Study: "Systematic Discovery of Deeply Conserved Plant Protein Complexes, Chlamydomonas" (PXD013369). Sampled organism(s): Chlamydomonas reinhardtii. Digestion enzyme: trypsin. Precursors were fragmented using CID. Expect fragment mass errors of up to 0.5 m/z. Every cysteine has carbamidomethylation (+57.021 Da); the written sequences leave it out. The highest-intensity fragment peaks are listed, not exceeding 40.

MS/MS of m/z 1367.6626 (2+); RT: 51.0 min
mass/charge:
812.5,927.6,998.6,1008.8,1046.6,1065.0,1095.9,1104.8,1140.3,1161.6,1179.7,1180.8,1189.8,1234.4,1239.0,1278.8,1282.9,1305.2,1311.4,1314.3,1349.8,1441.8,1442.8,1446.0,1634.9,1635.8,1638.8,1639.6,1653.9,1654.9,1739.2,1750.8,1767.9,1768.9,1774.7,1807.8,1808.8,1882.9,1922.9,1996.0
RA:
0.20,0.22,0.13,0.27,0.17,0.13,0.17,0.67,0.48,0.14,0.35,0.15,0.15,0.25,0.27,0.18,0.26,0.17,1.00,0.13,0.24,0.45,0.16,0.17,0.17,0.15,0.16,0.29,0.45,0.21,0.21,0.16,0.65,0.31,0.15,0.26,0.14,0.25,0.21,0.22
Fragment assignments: y6 812.5 | y7 927.6 | y16^2+ 998.6 | y18^2+ 1104.8 | y19^2+ 1140.3 | b11-NH3 or y9-H2O 1161.6 | y9 1179.7 | y9 M+1 1180.8 | y20^2+ 1189.8 | y10 1278.8 | y21^2+ 1282.9 | y11 1441.8 | y11 M+1 1442.8 | y13 1653.9 | y13 M+1 1654.9 | y14-NH3 1750.8 | y14 1767.9 | y14 M+1 1768.9 | b16 1807.8 | b16 M+1 1808.8 | y15 1882.9 | b17 1922.9 | y16 1996.0
Proposed sequence: GIWVAPDIDNPDYVHDDKLYNFK
P(correct): 99%
Runners-up: none in contention
Elemental formula: C127H180N30O38; Mass error: +1.2 ppm; Share of listed intensity explained: 61%; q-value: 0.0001; Protein match: Calreticulin (Q9STD3); Location: 291-313; Precursor neutral mass: 2733.311 Da